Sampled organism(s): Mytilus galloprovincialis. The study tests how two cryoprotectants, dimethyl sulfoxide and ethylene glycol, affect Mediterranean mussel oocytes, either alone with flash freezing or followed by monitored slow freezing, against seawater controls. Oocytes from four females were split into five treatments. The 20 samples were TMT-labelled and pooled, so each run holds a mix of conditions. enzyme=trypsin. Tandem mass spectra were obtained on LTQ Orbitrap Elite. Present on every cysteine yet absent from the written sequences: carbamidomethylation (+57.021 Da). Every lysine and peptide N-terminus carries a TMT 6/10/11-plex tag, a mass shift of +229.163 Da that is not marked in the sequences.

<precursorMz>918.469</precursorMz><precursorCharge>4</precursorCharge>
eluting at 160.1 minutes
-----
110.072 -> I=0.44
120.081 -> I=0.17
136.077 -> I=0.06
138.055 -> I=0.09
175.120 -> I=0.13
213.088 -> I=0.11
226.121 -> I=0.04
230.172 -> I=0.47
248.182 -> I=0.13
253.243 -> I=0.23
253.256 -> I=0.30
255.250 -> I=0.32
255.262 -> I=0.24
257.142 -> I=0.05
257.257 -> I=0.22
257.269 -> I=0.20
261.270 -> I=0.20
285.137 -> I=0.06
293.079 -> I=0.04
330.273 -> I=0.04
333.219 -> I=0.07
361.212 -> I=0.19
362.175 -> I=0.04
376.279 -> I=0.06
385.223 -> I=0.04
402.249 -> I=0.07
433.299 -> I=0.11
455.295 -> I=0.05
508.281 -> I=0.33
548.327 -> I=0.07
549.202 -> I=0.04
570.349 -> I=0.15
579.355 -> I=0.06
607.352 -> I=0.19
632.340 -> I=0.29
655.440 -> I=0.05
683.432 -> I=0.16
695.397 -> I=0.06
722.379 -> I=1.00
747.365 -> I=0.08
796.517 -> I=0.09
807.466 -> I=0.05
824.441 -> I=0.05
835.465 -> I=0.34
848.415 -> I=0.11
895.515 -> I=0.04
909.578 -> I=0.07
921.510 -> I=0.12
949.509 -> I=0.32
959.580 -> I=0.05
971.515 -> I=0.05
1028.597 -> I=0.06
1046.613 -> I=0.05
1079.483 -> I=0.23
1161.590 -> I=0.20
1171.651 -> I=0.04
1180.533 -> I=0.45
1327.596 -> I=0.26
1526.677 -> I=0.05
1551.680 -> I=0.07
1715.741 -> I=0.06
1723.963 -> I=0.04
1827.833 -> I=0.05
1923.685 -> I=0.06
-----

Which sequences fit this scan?
1. MFVDLNPDPDKIIYSHFTCATDTENIR, very strong, 99%

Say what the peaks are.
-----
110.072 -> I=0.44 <imm(H)>
120.081 -> I=0.17 <imm(F)>
136.077 -> I=0.06 <imm(Y)>
138.055 -> I=0.09 <unassigned>
175.120 -> I=0.13 <y1+>
213.088 -> I=0.11 <int. PD>
226.121 -> I=0.04 <unassigned>
230.172 -> I=0.47 <intact tag>
248.182 -> I=0.13 <unassigned>
253.243 -> I=0.23 <unassigned>
253.256 -> I=0.30 <unassigned>
255.250 -> I=0.32 <unassigned>
255.262 -> I=0.24 <unassigned>
257.142 -> I=0.05 <y4-H2O++>
257.257 -> I=0.22 <unassigned>
257.269 -> I=0.20 <unassigned>
261.270 -> I=0.20 <unassigned>
285.137 -> I=0.06 <int. HF>
293.079 -> I=0.04 <unassigned>
330.273 -> I=0.04 <unassigned>
333.219 -> I=0.07 <a1+>
361.212 -> I=0.19 <b1+>
362.175 -> I=0.04 <int. FVD>
376.279 -> I=0.06 <unassigned>
385.223 -> I=0.04 <y3-NH3+>
402.249 -> I=0.07 <y3+>
433.299 -> I=0.11 <unassigned>
455.295 -> I=0.05 <unassigned>
508.281 -> I=0.33 <b2+>
548.327 -> I=0.07 <unassigned>
549.202 -> I=0.04 <unassigned>
570.349 -> I=0.15 <int. PDK>
579.355 -> I=0.06 <a3+>
607.352 -> I=0.19 <b3+>
632.340 -> I=0.29 <y5+>
655.440 -> I=0.05 <unassigned>
683.432 -> I=0.16 <int. PDKI>
695.397 -> I=0.06 <unassigned>
722.379 -> I=1.00 <b4+>
747.365 -> I=0.08 <y6+>
796.517 -> I=0.09 <int. PDKII>
807.466 -> I=0.05 <a5+>
824.441 -> I=0.05 <unassigned>
835.465 -> I=0.34 <b5+>
848.415 -> I=0.11 <y7+>
895.515 -> I=0.04 <int. PDPDKI>
909.578 -> I=0.07 <unassigned>
921.510 -> I=0.12 <a6+>
949.509 -> I=0.32 <b6+>
959.580 -> I=0.05 <int. PDKIIY>
971.515 -> I=0.05 <unassigned>
1028.597 -> I=0.06 <unassigned>
1046.613 -> I=0.05 <unassigned>
1079.483 -> I=0.23 <y9+>
1161.590 -> I=0.20 <b8+>
1171.651 -> I=0.04 <unassigned>
1180.533 -> I=0.45 <y10+>
1327.596 -> I=0.26 <y11+>
1526.677 -> I=0.05 <unassigned>
1551.680 -> I=0.07 <y13+>
1715.741 -> I=0.06 <unassigned>
1723.963 -> I=0.04 <unassigned>
1827.833 -> I=0.05 <y15+>
1923.685 -> I=0.06 <unassigned>
-----

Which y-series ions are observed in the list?
y1, y3, y5, y6, y7, y9, y10, y11, y13 and y15.